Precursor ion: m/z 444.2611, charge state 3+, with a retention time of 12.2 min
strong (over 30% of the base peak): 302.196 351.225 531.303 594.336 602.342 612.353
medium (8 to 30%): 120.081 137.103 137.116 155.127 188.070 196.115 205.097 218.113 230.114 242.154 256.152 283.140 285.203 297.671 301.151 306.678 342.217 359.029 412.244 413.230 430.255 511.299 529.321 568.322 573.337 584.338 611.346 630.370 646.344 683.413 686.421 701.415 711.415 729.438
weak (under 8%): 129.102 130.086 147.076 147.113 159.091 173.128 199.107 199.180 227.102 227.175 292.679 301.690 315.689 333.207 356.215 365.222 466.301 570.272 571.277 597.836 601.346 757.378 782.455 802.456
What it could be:
- K(+8)R(+10)PETVATQFK(+8) (near certain)
PTMs: a heavy SILAC label on K1, a heavy SILAC label on R2 and a heavy SILAC label on K11 | Molecular formula: C40[13C]18H97N9[15N]8O17 | Precursor error: -0.0 ppm | Explained intensity: 43% | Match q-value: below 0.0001 | Protein's organism: Homo sapiens | Neutral mass: 1329.761 Da | Order taken from the database: R2-E4
Matched peaks:
155.13 y1
302.20 y2
430.26 y3
531.30 y4
602.34 y5
701.42 y6
802.46 y7
597.84 y10++
529.32 b4
630.37 b5
315.69 b5++
729.44 b6
365.22 b6++
137.12 y1-H2O
412.24 y3-H2O
413.23 y3-NH3
356.22 b6-H2O++
199.11 int. PE-CO
227.10 int. PE
230.11 int. TQ
283.14 int. ATQ-H2O
301.15 int. ATQ
120.08 imm F

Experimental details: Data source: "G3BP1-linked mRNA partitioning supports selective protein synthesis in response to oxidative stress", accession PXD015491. Sample species: Homo sapiens. The peptides result from digestion with trypsin. Which instrument and fragmentation? Orbitrap Fusion Lumos and HCD.